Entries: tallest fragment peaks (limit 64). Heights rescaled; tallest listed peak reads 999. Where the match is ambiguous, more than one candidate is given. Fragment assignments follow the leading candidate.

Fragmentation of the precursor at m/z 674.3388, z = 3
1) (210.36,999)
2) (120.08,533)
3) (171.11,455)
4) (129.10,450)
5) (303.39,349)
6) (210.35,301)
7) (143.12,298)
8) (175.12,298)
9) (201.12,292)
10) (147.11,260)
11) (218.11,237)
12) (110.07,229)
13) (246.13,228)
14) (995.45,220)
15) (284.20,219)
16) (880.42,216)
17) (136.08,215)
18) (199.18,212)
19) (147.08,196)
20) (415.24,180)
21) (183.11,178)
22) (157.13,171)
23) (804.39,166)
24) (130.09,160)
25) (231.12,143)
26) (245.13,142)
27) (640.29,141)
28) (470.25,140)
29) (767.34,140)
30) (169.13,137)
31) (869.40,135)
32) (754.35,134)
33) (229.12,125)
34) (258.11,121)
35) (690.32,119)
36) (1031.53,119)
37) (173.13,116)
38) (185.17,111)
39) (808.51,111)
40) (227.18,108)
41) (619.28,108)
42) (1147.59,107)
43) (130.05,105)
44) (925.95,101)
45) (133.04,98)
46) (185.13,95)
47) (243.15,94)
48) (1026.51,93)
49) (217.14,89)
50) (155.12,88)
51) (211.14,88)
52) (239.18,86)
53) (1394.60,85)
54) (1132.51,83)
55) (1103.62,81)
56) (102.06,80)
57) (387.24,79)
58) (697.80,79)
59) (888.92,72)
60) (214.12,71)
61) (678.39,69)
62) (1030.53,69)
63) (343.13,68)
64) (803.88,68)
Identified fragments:
- Imm-F, 120.08
- b2, 171.11
- a2, 143.12
- y1, 175.12
- Imm-H, 110.07
- y8, 995.45
- b3, 284.20
- y7, 880.42
- b4, 415.24
- y10++, 640.29
- y4, 470.25
- y6, 767.34
- y14++, 869.40
- y12++, 754.35
- y15++, 925.95
- Imm-C(cam), 133.04
- y11, 1394.60
- y9, 1132.51
- a4, 387.24
- y11++, 697.80
- y13++, 803.88
Top hit: VALMVIDFHDIC[Carbamidomethyl]HGTHR (prob. 0.99)
Molecular formula: C88H137N27O24S2
Calculated monoisotopic mass: 2019.9771 Da
Precursor error: +8.6 ppm
Intensity explained: 35%
Taxon: Drosophila melanogaster
Observed mass: 2019.995 Da

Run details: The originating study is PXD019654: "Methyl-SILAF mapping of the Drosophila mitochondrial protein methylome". Sample: Drosophila melanogaster. Proteins were subjected to digestion with trypsin. Spectra were acquired by HCD fragmentation.